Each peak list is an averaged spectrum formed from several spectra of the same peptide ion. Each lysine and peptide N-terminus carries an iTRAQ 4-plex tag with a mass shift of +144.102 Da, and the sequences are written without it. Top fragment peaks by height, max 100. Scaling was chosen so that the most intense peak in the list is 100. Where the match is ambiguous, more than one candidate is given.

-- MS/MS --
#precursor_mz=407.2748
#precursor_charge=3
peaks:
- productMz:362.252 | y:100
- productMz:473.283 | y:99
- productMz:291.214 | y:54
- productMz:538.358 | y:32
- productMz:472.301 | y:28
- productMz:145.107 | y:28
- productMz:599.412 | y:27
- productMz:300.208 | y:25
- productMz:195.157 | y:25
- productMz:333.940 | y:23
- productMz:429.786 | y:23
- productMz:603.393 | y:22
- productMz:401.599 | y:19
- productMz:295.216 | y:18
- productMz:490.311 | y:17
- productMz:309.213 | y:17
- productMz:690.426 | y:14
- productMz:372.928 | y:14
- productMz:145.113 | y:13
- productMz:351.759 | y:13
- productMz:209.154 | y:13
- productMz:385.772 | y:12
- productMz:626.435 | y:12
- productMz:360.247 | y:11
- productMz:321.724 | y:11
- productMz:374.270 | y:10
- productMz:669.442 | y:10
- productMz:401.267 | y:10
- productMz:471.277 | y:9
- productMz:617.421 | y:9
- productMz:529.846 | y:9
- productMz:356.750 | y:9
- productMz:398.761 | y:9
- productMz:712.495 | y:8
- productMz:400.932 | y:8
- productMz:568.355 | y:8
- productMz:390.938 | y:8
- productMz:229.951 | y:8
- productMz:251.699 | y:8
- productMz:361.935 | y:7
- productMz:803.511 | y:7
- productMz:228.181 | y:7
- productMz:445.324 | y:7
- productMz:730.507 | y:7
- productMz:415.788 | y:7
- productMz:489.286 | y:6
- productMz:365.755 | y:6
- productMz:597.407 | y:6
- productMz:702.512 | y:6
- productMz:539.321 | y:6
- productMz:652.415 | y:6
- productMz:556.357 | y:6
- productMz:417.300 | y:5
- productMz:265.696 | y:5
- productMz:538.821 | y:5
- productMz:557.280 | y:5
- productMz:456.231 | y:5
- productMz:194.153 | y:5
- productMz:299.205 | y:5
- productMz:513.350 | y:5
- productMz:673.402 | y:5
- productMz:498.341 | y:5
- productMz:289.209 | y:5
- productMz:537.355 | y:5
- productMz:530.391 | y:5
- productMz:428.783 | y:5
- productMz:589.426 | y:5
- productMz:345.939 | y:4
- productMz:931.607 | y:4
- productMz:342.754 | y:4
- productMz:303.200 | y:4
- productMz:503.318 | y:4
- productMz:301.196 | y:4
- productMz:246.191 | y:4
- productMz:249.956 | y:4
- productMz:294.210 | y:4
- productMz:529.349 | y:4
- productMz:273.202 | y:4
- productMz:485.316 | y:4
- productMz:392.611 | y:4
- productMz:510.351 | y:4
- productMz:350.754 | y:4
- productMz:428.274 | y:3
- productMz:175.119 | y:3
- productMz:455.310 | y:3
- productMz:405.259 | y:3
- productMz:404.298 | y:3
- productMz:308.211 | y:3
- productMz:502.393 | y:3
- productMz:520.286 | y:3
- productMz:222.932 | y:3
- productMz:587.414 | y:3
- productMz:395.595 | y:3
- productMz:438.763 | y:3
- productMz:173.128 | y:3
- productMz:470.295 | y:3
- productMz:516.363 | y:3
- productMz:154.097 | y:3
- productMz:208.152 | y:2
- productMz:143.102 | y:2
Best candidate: KLSLQAK - confident, 99%
PTMs: only the fixed ones | Elemental formula: C47[13C]9H102N13[15N]3O13 | Bonds covered: 6 of 6
Matched peaks: y2 = 362.25; y3-NH3 = 473.28; y1 = 291.21; y3-H2O = 472.30; tag ion = 145.11; b3-H2O = 599.41; b3-H2O 2+ = 300.21; b5 2+ = 429.79; y4 = 603.39; parent-NH3 3+ = 401.60; y3 = 490.31; b3 2+ = 309.21; y5 = 690.43; b1 2+ = 209.15; parent-H2O 3+ = 401.27; b3 = 617.42; b4-H2O 2+ = 356.75; b4-H2O = 712.50; y6 = 803.51; b4 = 730.51; b4 2+ = 365.76; a4 = 702.51; b1 = 417.30; b2 2+ = 265.70; y5-NH3 = 673.40; b2 = 530.39; a3 = 589.43; y1-H2O = 273.20; a2 = 502.39

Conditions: Material from Plasmodium falciparum was analysed. Ions fragmented via HCD.